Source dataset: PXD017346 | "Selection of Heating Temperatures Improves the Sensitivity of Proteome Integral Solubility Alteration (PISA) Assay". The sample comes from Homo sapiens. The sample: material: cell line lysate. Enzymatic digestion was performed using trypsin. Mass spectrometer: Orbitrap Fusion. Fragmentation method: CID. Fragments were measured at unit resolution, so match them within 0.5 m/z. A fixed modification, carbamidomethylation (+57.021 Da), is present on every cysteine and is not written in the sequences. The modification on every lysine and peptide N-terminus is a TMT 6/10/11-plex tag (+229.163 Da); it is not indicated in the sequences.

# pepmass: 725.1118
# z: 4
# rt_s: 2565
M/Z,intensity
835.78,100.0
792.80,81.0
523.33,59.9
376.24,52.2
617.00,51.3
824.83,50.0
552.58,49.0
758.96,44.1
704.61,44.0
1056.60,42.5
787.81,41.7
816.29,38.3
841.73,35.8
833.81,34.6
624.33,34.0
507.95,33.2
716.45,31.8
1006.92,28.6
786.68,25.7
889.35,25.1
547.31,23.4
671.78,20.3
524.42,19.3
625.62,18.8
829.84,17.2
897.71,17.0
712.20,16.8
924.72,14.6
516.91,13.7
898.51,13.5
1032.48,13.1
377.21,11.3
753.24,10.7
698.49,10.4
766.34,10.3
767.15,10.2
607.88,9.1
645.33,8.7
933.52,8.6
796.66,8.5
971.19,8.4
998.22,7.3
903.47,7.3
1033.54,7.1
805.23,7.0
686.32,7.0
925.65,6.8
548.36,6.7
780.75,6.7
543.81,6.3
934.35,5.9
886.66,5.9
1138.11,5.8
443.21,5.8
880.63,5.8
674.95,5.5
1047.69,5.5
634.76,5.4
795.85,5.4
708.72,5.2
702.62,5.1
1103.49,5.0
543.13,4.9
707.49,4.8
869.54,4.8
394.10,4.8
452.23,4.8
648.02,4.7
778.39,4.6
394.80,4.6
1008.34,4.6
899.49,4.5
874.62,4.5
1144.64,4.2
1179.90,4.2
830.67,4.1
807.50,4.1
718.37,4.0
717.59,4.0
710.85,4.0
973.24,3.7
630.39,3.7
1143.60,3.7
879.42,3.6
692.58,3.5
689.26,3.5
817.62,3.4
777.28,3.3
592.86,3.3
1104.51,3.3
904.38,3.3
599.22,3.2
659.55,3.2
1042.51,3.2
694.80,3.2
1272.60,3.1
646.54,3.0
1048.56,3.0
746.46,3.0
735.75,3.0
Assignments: 376.24: y1 +K | 523.33: y2 +F | 624.33: y3 +T | 833.81: y12(2+) | 933.52: y14(2+) +AE | 547.31: b3 +STE | 903.47: b7 | 1032.48: b8 +E | 516.91: b8(2+) | 1103.49: b9 +A | 645.33: b11(2+) +EG | 766.34: b13(2+) +NQ | 971.19: b16(2+) +VYF | 1006.92: b17(2+) +A | 816.29: b6 or b14(2+) | 897.71: b15(2+) or y13(2+) | 377.21: y1 13C | 524.42: y2 13C | 548.36: b3 13C | 904.38: b7 13C | 1033.54: b8 13C
Top hit: STEPDGSEAEGNQVYFAVYTFK - 99%
Mods: only the fixed ones
Chemical formula: C125[13C]8H195N27[15N]2O43
Calculated mass: 2896.4173 Da
Precursor mass error: +0.3 ppm
Share of listed intensity explained: 28%
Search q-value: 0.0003
Protein match: Dynamin-binding protein (DNMBP, Q6XZF7)
Position in protein: 1504-1525
Species: Homo sapiens
Neutral mass: 2896.418 Da